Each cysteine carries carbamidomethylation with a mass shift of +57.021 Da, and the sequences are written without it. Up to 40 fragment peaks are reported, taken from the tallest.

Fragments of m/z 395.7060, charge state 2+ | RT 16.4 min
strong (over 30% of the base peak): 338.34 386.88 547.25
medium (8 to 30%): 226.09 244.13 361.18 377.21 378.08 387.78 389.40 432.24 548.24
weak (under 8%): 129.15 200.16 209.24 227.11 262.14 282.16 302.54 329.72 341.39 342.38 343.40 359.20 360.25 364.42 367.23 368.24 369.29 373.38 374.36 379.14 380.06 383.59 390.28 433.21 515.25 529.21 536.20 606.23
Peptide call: DKDAVSR (99%)
Error: -0.8 ppm | Bond coverage: 5 of 6 | Species: Escherichia coli | Measured neutral mass: 789.397 Da | Order not fixed by the main ion series: S6-R7
Interpreted peaks: 262.14 y2; 361.18 y3; 432.24 y4; 547.25 y5; 338.34 y6(2+); 244.13 b2; 359.20 b3; 529.21 b5; 226.09 b2-H2O; 386.88 parent-H2O(2+); 433.21 y4 iso1; 548.24 y5 iso1

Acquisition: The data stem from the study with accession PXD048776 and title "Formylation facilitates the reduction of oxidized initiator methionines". The sample was sourced from Escherichia coli. Recorded for this sample: method: C18 nanoLC, Orbitrap Fusion Lumos, positive mode, DDA CID. Proteins were subjected to digestion with trypsin. Precursor fragmentation: CID. Expect fragment mass errors of up to 0.5 m/z.